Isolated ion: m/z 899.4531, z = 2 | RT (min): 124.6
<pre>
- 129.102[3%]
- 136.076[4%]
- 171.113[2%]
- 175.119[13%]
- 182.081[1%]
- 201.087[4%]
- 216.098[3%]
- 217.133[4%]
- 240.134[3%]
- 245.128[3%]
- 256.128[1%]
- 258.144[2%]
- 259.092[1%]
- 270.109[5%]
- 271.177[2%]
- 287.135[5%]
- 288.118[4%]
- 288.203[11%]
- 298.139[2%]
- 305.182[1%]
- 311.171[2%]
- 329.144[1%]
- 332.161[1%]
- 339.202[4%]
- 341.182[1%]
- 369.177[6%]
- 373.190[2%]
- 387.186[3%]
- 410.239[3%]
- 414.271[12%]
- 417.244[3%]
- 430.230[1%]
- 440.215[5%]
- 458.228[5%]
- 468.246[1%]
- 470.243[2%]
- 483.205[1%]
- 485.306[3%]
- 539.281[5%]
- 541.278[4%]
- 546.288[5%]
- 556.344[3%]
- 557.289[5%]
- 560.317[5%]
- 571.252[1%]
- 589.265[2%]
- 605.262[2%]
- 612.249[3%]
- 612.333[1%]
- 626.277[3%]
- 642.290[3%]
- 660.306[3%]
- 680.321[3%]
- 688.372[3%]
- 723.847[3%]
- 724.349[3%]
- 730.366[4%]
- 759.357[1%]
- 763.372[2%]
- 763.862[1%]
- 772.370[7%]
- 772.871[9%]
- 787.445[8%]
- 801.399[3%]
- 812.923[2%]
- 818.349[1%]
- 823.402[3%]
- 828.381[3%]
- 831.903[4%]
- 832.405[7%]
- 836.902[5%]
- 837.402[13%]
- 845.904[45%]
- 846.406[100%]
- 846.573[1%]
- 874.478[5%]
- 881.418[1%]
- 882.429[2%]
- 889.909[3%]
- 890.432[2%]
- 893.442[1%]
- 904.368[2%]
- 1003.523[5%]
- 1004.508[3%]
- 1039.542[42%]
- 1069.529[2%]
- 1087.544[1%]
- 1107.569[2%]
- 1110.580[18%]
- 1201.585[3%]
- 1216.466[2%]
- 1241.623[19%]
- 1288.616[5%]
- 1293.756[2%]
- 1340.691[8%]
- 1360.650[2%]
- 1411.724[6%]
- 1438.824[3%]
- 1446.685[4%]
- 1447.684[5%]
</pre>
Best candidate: AESVAVMAPAEADAAPVAK
Reliability: probable
Monoisotopic mass: 1796.8978 Da
Error: -3.4 ppm
Bonds covered: 10 of 18
Observed mass: 1796.892 Da
Fragment matches: 1039.54 = y11+; 1241.62 = y13+; 1110.58 = y12+; 414.27 = y4+; 1340.69 = y14+; 369.18 = b4-H2O+; 1411.72 = y15+; 440.22 = b5-H2O+; 458.23 = b5+; 270.11 = b3-H2O+; 557.29 = b6+; 539.28 = b6-H2O+; 339.20 = internal-AAPV; 288.12 = b3+; 201.09 = b2+; 556.34 = y6+; 485.31 = y5+; 240.13 = internal-APA; 129.10 = y1-H2O+; 387.19 = b4+; 258.14 = internal-SVA; 373.19 = internal-AVMA; 298.14 = internal-PAE; 329.14 = internal-ADAA; 430.23 = a5+

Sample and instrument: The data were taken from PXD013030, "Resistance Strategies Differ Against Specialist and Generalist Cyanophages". The sample: organism: Synechococcus; treatment: cyanophage infection. The peptides result from digestion with trypsin. Mass spectrometer: Q Exactive. Fragmentation method: HCD.